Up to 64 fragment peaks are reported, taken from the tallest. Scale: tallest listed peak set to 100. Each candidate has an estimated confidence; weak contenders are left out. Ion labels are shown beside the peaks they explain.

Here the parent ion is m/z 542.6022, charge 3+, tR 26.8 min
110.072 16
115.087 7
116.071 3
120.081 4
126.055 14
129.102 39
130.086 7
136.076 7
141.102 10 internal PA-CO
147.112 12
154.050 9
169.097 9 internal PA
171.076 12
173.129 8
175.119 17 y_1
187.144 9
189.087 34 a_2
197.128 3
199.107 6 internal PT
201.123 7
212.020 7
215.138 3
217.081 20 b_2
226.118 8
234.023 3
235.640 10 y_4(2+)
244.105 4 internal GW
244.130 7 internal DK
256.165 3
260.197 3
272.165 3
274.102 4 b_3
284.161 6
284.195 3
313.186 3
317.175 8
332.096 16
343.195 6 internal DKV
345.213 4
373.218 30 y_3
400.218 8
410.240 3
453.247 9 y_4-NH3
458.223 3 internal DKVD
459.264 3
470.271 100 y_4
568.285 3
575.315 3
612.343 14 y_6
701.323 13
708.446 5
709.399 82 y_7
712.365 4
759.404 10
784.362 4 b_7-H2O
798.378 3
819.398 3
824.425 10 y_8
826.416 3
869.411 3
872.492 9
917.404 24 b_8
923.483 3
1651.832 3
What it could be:
* SEGWDKVDPAAPPTR [confident]
Intensity explained: 57%
Bond coverage: 8 of 14
Protein: Alpha-crystallin B chain isoform X1 (LOC408875, A0A7M7R4W5)
Stretches of unproven order: S1-E2, W4-V7, P13-T14

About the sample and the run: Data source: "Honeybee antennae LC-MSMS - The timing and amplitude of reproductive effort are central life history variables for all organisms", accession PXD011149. The sample comes from Apis mellifera. Protein cleavage by trypsin. Spectrometer: Q Exactive.